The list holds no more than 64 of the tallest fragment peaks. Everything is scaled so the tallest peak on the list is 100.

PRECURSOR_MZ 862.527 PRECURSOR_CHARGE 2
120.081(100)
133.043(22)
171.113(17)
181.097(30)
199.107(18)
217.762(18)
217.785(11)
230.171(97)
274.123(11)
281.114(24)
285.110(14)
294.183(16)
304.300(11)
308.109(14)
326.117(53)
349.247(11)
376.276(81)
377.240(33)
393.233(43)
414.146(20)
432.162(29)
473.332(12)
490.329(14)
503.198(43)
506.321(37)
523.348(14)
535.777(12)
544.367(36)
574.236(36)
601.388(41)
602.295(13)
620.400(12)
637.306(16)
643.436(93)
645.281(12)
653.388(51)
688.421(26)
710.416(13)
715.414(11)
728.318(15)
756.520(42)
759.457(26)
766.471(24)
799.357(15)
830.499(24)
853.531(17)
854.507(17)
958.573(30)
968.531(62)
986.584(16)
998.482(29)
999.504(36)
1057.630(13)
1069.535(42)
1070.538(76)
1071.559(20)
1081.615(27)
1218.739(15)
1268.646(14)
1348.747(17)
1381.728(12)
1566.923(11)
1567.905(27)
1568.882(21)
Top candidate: [+229.1629]-YLFLSDLPGIK[+229.1629], probability 99%
Molecular formula: C78[13C]8H136N14[15N]2O20
Protein's organism: Rattus norvegicus
Precursor neutral mass: 1723.039 Da
Assignments:
120.081 → imm(F)
230.171 → tag ion
643.436 → y4
376.276 → y1
968.531 → b6
653.388 → b3
393.233 → b1
756.520 → y5
506.321 → b2
958.573 → y7
1081.615 → b7
766.471 → b4
1218.739 → y9

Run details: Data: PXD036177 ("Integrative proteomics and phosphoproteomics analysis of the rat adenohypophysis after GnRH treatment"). Source species: Rattus norvegicus. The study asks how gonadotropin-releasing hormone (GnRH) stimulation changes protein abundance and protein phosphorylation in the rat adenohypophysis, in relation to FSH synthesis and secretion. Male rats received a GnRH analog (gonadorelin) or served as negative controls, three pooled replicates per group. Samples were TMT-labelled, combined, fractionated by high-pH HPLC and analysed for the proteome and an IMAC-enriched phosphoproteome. Sample details: material: adenohypophysis; multiplexed conditions: negative control and GnRH (gonadorelin) treated. Peptides were generated by digestion with trypsin. Acquired on Q Exactive HF with HCD.